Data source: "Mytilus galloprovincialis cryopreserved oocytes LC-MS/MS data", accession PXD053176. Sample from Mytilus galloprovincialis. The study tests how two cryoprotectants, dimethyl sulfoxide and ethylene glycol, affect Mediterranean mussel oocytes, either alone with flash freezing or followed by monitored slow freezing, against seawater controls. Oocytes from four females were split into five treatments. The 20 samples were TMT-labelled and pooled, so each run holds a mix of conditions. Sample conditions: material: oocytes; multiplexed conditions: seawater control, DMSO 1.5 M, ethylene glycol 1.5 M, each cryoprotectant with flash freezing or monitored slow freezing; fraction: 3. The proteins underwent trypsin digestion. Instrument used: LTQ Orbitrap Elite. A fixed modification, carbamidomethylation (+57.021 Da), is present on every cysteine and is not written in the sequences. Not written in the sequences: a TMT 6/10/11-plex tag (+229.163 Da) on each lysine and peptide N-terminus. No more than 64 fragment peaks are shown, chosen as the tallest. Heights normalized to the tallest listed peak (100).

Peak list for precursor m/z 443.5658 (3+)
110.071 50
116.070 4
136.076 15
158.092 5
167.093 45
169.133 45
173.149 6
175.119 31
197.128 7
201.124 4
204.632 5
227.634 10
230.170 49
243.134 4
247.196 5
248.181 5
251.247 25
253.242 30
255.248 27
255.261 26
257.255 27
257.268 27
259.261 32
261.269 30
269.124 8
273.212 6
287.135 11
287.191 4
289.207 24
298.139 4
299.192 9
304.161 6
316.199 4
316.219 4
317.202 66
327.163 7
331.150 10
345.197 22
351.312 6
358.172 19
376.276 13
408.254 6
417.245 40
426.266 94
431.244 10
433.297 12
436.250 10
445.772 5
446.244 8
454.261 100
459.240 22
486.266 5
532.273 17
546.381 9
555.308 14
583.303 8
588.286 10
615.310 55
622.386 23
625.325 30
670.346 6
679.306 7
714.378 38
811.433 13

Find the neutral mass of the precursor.
1327.676 Da [(m/z − 1.00728) × 3].

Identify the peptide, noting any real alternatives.
SHPVM(ox)DLER
Posterior probability: 99%

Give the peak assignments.
b2 (454.26) | a2 (426.27) | b1 (317.20) | y5-CH4SO (615.31) | immonium H (110.07) | intact tag (230.17) | y3 (417.25) | y6-CH4SO (714.38) | y1 (175.12) | a1 (289.21) | y4 (532.27) | y7-CH4SO (811.43) | y2-NH3 (287.14) | b2^2+ (227.63) | b2-H2O (436.25) | y5-H2O^2+ (331.15) | y5 (679.31) | y2 (304.16) | y1-NH3 (158.09)